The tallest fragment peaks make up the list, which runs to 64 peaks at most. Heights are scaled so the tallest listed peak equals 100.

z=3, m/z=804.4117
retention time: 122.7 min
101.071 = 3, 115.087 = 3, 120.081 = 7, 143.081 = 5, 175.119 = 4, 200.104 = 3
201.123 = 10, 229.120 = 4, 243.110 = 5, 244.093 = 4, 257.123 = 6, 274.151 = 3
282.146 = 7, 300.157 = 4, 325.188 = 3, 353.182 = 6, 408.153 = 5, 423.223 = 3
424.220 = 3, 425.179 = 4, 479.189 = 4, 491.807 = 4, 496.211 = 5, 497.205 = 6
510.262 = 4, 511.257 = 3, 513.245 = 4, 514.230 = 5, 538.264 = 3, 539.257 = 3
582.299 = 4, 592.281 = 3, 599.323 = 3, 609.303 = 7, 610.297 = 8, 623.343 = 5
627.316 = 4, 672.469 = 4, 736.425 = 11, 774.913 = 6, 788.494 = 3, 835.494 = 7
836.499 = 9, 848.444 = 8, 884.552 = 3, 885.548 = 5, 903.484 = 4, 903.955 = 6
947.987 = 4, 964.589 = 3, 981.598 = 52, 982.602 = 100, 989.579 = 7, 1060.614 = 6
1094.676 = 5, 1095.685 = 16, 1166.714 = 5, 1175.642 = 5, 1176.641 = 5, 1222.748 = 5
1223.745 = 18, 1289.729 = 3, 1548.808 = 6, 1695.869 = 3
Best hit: EVAAFAQFGSDLDASTK[Carbamidomethyl]QTLVR
Confidence: less likely, 35%
Annotated peaks:
175.119 y1+
989.579 y8+
1060.614 y9+
1175.642 y10+
229.120 b2+
300.157 b3+
282.146 b3-H2O+
353.182 b4-H2O+
201.123 a2+
101.071 Imm-Q
120.081 Imm-F
1176.641 y10+ 13C

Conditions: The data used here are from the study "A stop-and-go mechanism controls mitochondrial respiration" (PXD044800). Source species: Saccharomyces cerevisiae. Recorded for this sample: material: mitochondria. Protease: trypsin. Measurements were performed with Orbitrap Exploris 480 as the instrument.